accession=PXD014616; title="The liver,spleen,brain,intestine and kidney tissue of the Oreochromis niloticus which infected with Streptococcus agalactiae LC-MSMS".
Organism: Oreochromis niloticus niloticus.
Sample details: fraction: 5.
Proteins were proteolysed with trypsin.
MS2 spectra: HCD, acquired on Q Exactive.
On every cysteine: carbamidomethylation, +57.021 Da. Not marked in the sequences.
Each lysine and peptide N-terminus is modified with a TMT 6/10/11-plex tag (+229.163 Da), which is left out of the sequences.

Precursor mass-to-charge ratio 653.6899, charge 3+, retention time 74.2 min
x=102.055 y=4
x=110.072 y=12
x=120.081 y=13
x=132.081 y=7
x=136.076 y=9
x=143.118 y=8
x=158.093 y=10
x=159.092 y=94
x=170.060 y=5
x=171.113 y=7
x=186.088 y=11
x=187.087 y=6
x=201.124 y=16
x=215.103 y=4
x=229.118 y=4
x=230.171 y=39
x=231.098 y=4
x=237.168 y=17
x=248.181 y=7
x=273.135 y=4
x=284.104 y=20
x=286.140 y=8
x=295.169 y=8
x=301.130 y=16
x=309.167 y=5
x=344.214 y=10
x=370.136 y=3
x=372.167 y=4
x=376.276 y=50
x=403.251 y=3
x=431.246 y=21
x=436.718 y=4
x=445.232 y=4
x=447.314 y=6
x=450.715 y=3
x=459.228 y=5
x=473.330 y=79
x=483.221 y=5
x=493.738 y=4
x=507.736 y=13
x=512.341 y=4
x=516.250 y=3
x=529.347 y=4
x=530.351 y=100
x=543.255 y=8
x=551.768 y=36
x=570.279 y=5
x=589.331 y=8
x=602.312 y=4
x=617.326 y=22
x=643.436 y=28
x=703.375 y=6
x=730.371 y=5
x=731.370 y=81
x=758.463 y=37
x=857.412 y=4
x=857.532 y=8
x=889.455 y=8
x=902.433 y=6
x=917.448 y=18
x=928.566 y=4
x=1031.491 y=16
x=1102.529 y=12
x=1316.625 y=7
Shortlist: {"NSWNWNAVDIGPK": "high, 99%"}
Modified residues: only the fixed ones
Chemical formula: C84[13C]8H137N21[15N]2O24
Error: +3.2 ppm
Matched intensity: 77%
Bond coverage: 12 of 12
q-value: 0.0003
Source protein: Alpha-L-fucosidase (FUCA2, I3IVT2)
Residues: 135-147
Species: Oreochromis niloticus
Order not shown by the fragments: none
Fragment ions: 376.276 y1+ | 473.330 y2+ | 237.168 y2++ | 530.351 y3+ | 643.436 y4+ | 758.463 y5+ | 857.532 y6+ | 928.566 y7+ | 344.214 b1+ | 431.246 b2+ | 617.326 b3+ | 731.370 b4+ | 917.448 b5+ | 1031.491 b6+ | 1102.529 b7+ | 1316.625 b9+ | 512.341 y3-H2O+ | 403.251 a2+ | 589.331 a3+ | 703.375 a4+ | 889.455 a5+ | 143.118 int AV-CO | 158.093 int NA-CO | 171.113 int AV | 186.088 int NA | 201.124 int DI-CO | 215.103 int VD | 229.118 int DI | 273.135 int WN-CO | 286.140 int AVD | 301.130 int WN | 372.167 int WNA | 159.092 immonium W | 230.171 tag ion